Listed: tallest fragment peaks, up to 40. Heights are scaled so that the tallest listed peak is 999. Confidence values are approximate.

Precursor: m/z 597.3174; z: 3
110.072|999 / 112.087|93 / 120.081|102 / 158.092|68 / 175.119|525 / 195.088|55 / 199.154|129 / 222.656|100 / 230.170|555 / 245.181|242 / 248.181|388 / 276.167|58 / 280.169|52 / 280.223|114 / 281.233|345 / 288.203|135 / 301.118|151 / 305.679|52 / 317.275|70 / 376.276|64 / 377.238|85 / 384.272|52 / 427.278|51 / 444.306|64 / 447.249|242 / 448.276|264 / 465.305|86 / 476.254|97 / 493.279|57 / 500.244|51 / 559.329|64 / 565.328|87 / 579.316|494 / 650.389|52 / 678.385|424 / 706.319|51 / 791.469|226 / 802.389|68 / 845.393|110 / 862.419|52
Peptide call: [TMT6plex]-FAMVLHGMDDIRR
Probability: 99%
Modified residues: a TMT 6/10/11-plex tag on the N-terminus; Chemical formula: C75[13C]4H129N22[15N]O20S2; Theoretical neutral mass: 1788.9330 Da; Precursor error: -1.5 ppm; Backbone bonds with an ion: 10 of 12; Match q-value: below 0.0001; Observed mass: 1788.930 Da; Residues the ladder does not order: M8-D9, I11-R12
Peak identities: 110.072 is imm. H | 112.087 is imm. R-NH3 | 120.081 is imm. F | 158.092 is y1-NH3 | 175.119 is y1 | 195.088 is int. HG | 222.656 is y3++ | 230.170 is cleaved tag | 280.169 is y4++ | 377.238 is b1 | 427.278 is y3-NH3 | 444.306 is y3 | 448.276 is b2 | 493.279 is b7++ | 500.244 is y8++ | 559.329 is y4 | 579.316 is b3 | 650.389 is a4 | 678.385 is b4 | 791.469 is b5 | 845.393 is y7-NH3 | 862.419 is y7

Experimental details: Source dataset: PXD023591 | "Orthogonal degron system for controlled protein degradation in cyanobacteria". The sample under study is from Synechococcus elongatus PCC 7942 = FACHB-805. Sample conditions: strain: PCC 7942; method: TMT labelling, nanoLC-MS/MS Q Exactive HF-X, HCD DDA; mixed conditions: uninduced, 2 h induced, 4 h induced degron system (3 replicates each). For digestion, trypsin was used.